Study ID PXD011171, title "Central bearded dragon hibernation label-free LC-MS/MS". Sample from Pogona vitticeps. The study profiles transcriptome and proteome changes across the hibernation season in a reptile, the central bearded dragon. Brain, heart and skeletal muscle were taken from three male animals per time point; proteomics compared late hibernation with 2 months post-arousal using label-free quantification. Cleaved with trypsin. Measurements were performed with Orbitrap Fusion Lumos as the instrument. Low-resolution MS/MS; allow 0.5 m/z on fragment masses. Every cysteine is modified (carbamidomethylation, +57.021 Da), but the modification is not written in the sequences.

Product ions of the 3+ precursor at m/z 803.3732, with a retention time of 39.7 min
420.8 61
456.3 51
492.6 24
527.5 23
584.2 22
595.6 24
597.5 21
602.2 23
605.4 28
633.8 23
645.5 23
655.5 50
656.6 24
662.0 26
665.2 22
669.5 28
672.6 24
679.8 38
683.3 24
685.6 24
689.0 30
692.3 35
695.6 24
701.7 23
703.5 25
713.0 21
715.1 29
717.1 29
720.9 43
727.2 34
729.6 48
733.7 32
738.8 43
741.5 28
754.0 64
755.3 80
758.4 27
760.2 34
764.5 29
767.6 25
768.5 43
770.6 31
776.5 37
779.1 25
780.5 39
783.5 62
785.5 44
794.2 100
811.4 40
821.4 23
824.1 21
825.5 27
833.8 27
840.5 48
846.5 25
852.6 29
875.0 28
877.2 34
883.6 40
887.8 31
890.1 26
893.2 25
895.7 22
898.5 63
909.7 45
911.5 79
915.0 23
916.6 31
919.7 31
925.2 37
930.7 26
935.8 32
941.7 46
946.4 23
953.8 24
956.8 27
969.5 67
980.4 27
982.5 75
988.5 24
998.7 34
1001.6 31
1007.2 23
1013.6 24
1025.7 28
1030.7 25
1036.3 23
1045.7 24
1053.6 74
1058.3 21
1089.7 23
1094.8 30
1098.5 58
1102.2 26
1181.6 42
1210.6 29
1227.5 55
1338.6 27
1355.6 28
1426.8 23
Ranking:
1. RVQEAAQGAAAQEEASSESETKM: very strong
Formula: C95H158N30O41S | Theoretical neutral mass: 2407.0921 Da | Share of listed intensity explained: 29% | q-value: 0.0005 | Measured neutral mass: 2407.098 Da | Residues the ladder does not order: R1-A6, A15-S16, S17-K22
Interpreted peaks: b9 911.5; b10 982.5; b11 1053.6; y9 969.5; b22+++ 754.0; y8 or b18-H2O++ 898.5; b7 783.5; b8++ 420.8; y10 1098.5; y11 1227.5; b9++ 456.3; b6 655.5; b8 840.5; b12 1181.6; y7 811.4; y12 1355.6; y12-NH3 1338.6; b6 M+1 656.6; y13 1426.8; b11++ 527.5